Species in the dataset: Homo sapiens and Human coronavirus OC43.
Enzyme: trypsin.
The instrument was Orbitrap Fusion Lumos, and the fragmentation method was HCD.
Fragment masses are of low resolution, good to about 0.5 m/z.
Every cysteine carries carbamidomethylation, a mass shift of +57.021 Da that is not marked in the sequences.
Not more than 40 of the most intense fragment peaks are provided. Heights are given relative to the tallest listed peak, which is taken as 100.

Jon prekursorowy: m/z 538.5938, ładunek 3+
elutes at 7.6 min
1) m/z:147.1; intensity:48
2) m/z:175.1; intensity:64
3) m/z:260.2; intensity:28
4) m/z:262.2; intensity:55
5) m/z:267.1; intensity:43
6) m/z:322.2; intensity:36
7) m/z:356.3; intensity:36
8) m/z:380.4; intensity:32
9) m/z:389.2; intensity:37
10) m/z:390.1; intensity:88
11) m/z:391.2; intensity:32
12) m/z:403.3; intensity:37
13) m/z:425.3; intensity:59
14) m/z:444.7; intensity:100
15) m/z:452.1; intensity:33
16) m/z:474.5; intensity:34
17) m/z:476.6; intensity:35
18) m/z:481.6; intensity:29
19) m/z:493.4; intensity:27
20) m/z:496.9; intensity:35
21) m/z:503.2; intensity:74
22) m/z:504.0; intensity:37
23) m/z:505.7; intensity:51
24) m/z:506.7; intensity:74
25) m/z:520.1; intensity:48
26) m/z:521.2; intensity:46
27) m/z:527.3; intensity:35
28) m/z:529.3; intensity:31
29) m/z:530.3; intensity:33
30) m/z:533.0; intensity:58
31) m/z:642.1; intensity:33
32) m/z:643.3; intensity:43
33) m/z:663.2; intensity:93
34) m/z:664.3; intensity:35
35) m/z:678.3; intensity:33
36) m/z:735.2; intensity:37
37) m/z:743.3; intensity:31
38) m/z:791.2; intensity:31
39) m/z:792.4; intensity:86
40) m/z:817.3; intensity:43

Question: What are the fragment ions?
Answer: 175.1: y1 | 390.1: y3 | 391.2: y3 iso1 | 503.2: y4 | 663.2: y5 | 664.3: y5 iso1 | 743.3: y12++ | 792.4: y6

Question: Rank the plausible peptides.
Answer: KIEHEGQECLSQR (99%)

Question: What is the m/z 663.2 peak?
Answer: Peak at m/z 663.2, assigned y5: the last 5 residues (CLSQR), charge 1+.